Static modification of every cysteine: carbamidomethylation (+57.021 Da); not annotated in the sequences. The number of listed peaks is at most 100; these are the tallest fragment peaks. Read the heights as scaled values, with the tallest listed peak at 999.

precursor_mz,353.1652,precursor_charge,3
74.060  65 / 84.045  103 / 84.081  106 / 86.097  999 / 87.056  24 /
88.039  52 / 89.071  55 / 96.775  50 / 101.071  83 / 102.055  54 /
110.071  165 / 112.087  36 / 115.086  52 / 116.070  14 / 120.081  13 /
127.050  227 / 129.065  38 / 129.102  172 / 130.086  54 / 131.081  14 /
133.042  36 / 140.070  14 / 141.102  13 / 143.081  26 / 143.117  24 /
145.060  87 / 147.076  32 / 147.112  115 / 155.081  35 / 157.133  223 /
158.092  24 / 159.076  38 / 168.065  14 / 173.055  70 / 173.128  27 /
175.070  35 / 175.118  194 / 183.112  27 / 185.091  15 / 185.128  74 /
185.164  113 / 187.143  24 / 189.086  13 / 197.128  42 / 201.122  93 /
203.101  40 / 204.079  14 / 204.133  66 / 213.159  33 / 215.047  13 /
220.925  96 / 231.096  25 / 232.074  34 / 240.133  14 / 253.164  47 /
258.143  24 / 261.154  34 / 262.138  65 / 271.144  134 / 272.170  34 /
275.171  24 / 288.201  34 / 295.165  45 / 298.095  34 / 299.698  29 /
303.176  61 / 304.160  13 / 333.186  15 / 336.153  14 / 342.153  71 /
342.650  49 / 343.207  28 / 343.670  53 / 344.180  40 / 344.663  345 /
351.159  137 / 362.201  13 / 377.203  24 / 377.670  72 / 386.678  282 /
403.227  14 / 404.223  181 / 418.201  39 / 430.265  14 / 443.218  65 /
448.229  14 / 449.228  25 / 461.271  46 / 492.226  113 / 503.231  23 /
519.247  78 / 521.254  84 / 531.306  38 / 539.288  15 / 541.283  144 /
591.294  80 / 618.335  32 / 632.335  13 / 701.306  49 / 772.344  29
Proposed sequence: GDIACHTGAR 99%
Molecular formula: C41H68N16O15S
Theoretical neutral mass: 1056.4771 Da
Precursor mass error: -3.1 ppm
Explained intensity: 53%
Bonds covered: 7 of 9
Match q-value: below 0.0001
Precursor neutral mass: 1056.474 Da
Order not shown by the fragments: G1-D2, G8-A9
Assigned peaks:
74.060,imm T
86.097,imm L/I
88.039,imm D
101.071,GA-CO internal
110.071,imm H
112.087,imm R-NH3
129.065,GA internal
131.081,TG-CO internal
133.042,imm C(cam)
145.060,a2+
157.133,IA-CO internal
158.092,y1-NH3+
159.076,TG internal
173.055,b2+
175.118,y1+
185.128,IA internal
204.079,AC-CO internal
232.074,AC internal
258.143,a3+
262.138,y5-H2O++
271.144,y5++
298.095,CH internal
303.176,y3+
342.153,y6-H2O++
342.650,y6-NH3++
351.159,y6++
377.670,y7-H2O++
386.678,y7++
404.223,y4+
443.218,y8++
541.283,y5+
701.306,y6+
772.344,y7+

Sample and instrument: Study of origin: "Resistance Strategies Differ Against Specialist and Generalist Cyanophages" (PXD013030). Sample conditions: organism: Synechococcus; treatment: cyanophage infection. Peptides were produced with trypsin as the protease. The peptide ions were fragmented by HCD; the mass spectrometer was Q Exactive.